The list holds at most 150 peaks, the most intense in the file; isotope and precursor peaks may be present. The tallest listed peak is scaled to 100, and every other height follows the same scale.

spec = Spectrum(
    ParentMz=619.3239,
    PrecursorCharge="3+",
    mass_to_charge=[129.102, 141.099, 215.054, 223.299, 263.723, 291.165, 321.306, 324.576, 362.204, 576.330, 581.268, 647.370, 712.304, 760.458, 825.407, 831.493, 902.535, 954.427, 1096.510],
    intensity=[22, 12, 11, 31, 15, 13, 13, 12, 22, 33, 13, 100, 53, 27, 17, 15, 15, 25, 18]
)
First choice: SHLNEMLEAALATIAGSK
Conf.: confident
Mods: none
Elemental formula: C79H134N22O27S
Calculated monoisotopic mass: 1854.9509 Da
Precursor mass error: -0.6 ppm
Explained intensity: 80%
Protein match: Mannosyl-3-phosphoglycerate synthase (mngA, A0A060HDM7)
Protein positions: 320-337
Species: Nitrososphaera viennensis
Residues the ladder does not order: S1-E5, T13-I14, G16-K18
Matched peaks:
y1-H2O	129.102
y3	291.165
y4	362.204
y6	576.330
b5	581.268
y7	647.370
b6	712.304
y8	760.458
b7	825.407
y9	831.493
y10	902.535
b8	954.427
b10	1096.510

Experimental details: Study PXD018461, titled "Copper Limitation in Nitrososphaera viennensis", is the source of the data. The sample analysed here came from Nitrososphaera viennensis EN76. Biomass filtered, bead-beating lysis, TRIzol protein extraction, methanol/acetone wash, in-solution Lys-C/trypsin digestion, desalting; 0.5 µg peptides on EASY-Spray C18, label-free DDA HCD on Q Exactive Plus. Sample conditions: strain: EN76; material: cells; treatment: copper limitation (TETA chelator); time: 13 days; extract: TRIzol protein extract. For digestion, trypsin was used. The data come from Q Exactive Plus. Fragment peaks have been charge-reduced to 1+ wherever their charge could be determined.